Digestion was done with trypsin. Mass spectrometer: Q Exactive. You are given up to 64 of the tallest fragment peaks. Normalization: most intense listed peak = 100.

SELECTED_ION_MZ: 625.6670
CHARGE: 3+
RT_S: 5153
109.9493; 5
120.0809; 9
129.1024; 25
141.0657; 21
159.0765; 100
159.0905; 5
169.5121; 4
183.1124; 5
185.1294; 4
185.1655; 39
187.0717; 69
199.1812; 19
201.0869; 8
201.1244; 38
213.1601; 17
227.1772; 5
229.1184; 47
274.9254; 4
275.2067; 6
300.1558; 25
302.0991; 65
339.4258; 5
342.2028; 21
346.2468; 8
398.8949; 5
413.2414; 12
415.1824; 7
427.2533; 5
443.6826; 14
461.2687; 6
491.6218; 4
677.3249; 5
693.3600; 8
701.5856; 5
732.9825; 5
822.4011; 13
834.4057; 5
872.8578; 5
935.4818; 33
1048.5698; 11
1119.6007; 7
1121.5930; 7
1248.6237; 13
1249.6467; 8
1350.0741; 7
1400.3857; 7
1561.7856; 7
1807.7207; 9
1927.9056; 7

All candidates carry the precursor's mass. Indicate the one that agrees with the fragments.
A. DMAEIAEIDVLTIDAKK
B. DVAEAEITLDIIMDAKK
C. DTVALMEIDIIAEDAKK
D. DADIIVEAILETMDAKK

D
Looking at matched b and y ions, we get 3 for A, 4 for B, 3 for C and 11 for D.

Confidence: 0.99
Annotation: {"y1-H2O": 129.1024, "a2": 159.0765, "int AI": 185.1294, "int IV-CO": 185.1655, "b2": 187.0717, "int II-CO": 199.1812, "int EA": 201.0869, "int DI-CO": 201.1244, "int IV": 213.1601, "int II": 227.1772, "int DI": 229.1184, "y2": 275.2067, "int ADI": 300.1558, "b3": 302.0991, "int DII": 342.2028, "y3": 346.2468, "int ADII": 413.2414, "b4": 415.1824, "int EAIL": 427.2533, "y4": 461.2687, "y6": 693.3600, "y7": 822.4011, "y8": 935.4818, "y9": 1048.5698, "y10": 1119.6007}